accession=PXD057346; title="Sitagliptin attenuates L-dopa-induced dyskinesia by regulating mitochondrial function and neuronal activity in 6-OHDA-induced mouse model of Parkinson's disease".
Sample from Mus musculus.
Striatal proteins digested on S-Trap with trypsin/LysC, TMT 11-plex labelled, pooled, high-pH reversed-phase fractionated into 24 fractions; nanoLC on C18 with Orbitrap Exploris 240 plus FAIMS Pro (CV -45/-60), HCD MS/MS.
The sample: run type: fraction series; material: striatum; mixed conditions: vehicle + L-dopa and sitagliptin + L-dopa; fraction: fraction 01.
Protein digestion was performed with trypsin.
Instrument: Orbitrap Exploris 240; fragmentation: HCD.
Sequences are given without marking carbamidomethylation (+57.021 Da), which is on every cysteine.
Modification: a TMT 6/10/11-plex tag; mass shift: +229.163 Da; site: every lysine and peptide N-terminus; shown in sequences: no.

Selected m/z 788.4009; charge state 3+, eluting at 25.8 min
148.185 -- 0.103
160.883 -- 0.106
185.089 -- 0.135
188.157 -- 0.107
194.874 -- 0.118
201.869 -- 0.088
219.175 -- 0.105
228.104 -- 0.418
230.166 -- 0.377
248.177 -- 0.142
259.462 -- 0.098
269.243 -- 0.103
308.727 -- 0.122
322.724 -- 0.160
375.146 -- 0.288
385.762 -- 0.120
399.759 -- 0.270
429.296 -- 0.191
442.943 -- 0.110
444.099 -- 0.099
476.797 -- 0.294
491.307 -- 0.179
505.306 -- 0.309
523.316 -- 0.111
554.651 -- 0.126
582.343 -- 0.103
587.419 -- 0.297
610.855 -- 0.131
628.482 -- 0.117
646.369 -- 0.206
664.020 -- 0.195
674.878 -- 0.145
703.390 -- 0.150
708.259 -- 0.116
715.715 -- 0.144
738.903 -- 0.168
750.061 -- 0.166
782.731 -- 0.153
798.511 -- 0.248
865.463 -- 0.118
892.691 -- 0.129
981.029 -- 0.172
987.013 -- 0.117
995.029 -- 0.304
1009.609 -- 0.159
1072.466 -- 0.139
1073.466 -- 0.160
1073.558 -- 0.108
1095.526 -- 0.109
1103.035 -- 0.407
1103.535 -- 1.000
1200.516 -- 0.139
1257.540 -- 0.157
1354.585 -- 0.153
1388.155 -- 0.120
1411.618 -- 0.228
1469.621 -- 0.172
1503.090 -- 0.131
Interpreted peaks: y4 375.146; y14 1072.466; y16 +GA 1200.516; y17 +G 1257.540; y18 +P 1354.585; y19 +G 1411.618; b1 +K 587.419; b2++ +G 322.724; b4 +PG 798.511; b4++ 399.759; b6++ +PG 476.797; b7 +G 1009.609; b7++ 505.306; b9++ +PG 582.343; b10++ +G 610.855; b11++ +A 646.369; b12++ +G 674.878; b13++ +G 703.390; b14++ +A 738.903; b21++ 995.029; b17-NH3++ 865.463; prec-NH3+++ 782.731; intact tag 230.166; y14 M+1 1073.466
Call: KGPGPGGPGGAGGARGGAGGGPSGD (firm)
PTMs: only the fixed ones; Molecular formula: C92[13C]8H161N31[15N]2O33; Source protein: Neurogranin (Nrgn, P60761); Residues: 54-78; Species: Mus musculus; Observed mass: 2362.181 Da